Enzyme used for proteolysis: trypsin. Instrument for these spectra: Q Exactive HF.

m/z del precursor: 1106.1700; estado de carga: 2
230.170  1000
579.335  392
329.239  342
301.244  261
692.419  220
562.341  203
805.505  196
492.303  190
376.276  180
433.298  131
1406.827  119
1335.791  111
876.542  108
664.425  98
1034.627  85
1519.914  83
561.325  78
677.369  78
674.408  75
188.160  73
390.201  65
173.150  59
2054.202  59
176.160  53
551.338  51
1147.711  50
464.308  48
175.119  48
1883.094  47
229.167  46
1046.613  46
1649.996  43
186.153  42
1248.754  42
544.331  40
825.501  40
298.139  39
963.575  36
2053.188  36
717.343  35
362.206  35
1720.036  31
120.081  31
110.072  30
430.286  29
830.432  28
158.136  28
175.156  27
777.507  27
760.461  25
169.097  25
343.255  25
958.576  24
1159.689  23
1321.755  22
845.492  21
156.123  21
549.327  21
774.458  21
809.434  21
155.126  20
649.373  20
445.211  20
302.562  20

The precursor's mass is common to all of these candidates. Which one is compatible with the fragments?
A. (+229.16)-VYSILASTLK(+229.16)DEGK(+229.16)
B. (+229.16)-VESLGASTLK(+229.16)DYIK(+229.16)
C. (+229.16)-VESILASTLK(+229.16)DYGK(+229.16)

A, sequence (+229.16)-VYSILASTLK(+229.16)DEGK(+229.16). b and y ion matches: 22 for A, 3 for B and 4 for C.

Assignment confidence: 99%
Interpreted peaks:
376.28 y1
433.30 y2
562.34 y3
677.37 y4
1034.63 y5
1147.71 y6
1248.75 y7
1335.79 y8
1406.83 y9
1519.91 y10
760.46 y10++
1720.04 y12
1883.09 y13
329.24 b1
492.30 b2
579.34 b3
692.42 b4
805.51 b5
876.54 b6
963.58 b7
1650.00 b11
825.50 b11++
544.33 y3-H2O
561.33 b3-H2O
674.41 b4-H2O
1046.61 b8-H2O
1159.69 b9-H2O
301.24 a1
464.31 a2
551.34 a3
664.43 a4
777.51 a5
230.17 intact tag